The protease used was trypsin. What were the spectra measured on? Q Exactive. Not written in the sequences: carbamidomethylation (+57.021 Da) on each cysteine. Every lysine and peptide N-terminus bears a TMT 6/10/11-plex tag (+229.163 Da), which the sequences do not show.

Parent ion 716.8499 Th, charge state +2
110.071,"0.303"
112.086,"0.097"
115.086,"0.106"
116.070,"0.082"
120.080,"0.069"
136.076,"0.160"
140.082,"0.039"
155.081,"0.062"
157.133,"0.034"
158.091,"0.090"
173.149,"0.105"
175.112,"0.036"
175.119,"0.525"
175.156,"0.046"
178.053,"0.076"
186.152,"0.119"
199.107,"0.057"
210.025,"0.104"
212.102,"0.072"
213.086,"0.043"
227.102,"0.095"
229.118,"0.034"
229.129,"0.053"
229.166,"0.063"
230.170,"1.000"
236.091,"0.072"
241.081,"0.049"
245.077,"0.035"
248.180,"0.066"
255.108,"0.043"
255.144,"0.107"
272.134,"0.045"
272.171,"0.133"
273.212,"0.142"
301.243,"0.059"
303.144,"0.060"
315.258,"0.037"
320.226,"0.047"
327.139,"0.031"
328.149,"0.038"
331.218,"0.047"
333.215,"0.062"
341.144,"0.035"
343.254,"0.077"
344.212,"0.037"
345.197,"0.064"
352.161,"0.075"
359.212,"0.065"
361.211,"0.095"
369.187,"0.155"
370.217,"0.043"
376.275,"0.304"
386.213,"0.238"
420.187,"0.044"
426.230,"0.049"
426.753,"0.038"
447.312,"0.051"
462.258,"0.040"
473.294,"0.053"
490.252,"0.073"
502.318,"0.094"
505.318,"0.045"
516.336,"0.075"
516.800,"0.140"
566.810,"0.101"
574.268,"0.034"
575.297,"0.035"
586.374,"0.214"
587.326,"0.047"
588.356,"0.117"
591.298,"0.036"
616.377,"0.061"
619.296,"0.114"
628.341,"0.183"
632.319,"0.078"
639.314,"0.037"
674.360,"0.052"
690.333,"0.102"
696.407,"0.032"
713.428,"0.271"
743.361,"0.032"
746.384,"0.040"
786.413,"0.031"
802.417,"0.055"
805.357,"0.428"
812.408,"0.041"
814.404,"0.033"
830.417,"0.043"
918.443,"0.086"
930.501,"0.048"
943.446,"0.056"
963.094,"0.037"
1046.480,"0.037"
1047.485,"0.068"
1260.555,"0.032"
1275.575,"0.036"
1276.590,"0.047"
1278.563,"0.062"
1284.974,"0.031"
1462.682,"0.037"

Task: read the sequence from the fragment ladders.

Taking the precursor at m/z 716.8499 with its charge of 2+, we get a neutral mass of 1431.685 Da.

y-ion ladder, read starting at the C-terminus, from H2O plus a proton (19.018):
y1 175.119: +156.101 = R
y3 386.213: +211.094 = perhaps N + P (order unknown)
y5 628.341: +242.128 = perhaps E + L/I (order unknown)
y6 743.361: +115.020 = possibly D
y7 814.404: +71.043 = A
y8 943.446: +129.042 = E
Step from the last y ion to MH+: 489.25 = perhaps E + M, after taking off the terminal +229.16 (order unknown)

In the b series, reading runs from the N-terminus and begins at a proton (1.007):
b1 361.211: +360.204 = M with the terminal +229.16
b2 490.252: +129.041 = E
b3 619.296: +129.044 = E
b4 690.333: +71.037 = A
b5 805.357: +115.024 = possibly D
b6 918.443: +113.086 = L/I
b7 1047.485: +129.042 = possibly E
What is left from the last b ion to MH+ less water: 367.20 = unidentified residues

Combined: MEEA<gap 115.024>L<gap 129.042><gap 211.094>R. These steps give only the mass of each gap. I and L are not distinguished.

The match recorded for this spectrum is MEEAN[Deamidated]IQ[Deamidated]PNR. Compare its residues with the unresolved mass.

N[Deamidated] weighs 115.027, for the gap of 115.024.
Q[Deamidated] weighs 129.043, for the gap of 129.042.
PN weighs 211.096, for the gap of 211.094.
The peptide's calculated mass is 1431.687 Da.

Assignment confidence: very strong, 99%
Matched peaks: {"175.119": "y1", "386.213": "y3", "628.341": "y5", "743.361": "y6", "814.404": "y7", "943.446": "y8", "361.211": "b1", "490.252": "b2", "619.296": "b3", "690.333": "b4", "805.357": "b5", "918.443": "b6", "1047.485": "b7", "158.091": "y1-NH3", "272.134": "y2-NH3", "369.187": "y3-NH3", "333.215": "a1", "462.258": "a2", "591.298": "a3", "341.144": "Q[Deamidated]PN internal", "112.086": "immonium R-NH3", "230.170": "cleaved tag"}